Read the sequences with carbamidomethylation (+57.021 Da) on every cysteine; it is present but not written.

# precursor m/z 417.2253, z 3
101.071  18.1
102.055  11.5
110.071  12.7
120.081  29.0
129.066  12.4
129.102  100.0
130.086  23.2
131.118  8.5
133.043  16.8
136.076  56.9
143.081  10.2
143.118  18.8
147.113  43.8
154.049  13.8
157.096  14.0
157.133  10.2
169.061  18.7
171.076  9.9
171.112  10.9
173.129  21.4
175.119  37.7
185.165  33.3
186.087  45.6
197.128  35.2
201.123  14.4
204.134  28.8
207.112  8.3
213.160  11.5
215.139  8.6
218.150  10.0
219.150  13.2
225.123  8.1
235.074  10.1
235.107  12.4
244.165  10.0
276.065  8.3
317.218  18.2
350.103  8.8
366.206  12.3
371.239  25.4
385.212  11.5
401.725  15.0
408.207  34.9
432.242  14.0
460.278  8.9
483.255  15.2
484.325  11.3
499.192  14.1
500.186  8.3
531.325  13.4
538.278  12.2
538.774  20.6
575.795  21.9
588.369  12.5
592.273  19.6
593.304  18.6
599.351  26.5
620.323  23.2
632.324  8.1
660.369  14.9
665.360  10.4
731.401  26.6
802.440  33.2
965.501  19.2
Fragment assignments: 147.113 = y1, 531.325 = y4, 660.369 = y5, 731.401 = y6, 366.206 = y6++, 802.440 = y7, 401.725 = y7++, 965.501 = y8, 483.255 = y8++, 575.795 = y10++, 157.096 = b2, 130.086 = y1-NH3, 538.278 = y9-H2O++, 538.774 = y9-NH3++, 129.102 = a2, 101.071 = imm(Q), 102.055 = imm(E), 136.076 = imm(Y)
Sequence: VGQYAAEIRDK
Posterior probability: 90%
Modified residues: none; Monoisotopic mass: 1248.6463 Da; Intensity explained: 38%; Cleavages seen: 8 of 10; Stretches of unproven order: I8-D10

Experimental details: Protease used: trypsin.